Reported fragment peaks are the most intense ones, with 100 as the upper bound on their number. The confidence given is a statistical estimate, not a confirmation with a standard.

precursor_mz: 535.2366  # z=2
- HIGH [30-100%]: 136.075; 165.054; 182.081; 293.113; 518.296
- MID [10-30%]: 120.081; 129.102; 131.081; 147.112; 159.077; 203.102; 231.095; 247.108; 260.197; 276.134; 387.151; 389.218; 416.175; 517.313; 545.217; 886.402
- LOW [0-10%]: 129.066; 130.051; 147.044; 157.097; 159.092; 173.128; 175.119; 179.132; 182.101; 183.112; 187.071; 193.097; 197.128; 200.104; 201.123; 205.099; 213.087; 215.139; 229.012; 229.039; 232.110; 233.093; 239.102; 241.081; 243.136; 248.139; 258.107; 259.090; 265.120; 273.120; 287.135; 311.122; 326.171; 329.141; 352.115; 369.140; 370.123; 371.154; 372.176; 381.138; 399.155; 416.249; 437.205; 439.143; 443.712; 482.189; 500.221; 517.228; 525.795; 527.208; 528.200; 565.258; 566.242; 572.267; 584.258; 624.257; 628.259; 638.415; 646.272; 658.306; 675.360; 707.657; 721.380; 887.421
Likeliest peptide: SAQEEITEY
Probability: 99%
Formula: C45H68N10O20 | Bond coverage: 7 of 8 | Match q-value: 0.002 | Protein's organism: Homo sapiens
Peak assignments: 131.081 a2, 136.075 immonium Y, 159.077 b2, 182.081 y1, 287.135 b3, 293.113 y2-18, 311.122 y2, 369.140 internal QEE-18, 372.176 internal EEI, 387.151 internal QEE, 399.155 b4-17, 416.175 b4, 517.228 a5, 527.208 b5-18, 528.200 b5-17, 545.217 b5, 658.306 b6

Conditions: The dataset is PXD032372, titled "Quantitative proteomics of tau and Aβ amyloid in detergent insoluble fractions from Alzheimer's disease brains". Taxon: Homo sapiens. Protein digestion was performed with trypsin. Fragmentation by HCD; spectra measured on Orbitrap Eclipse.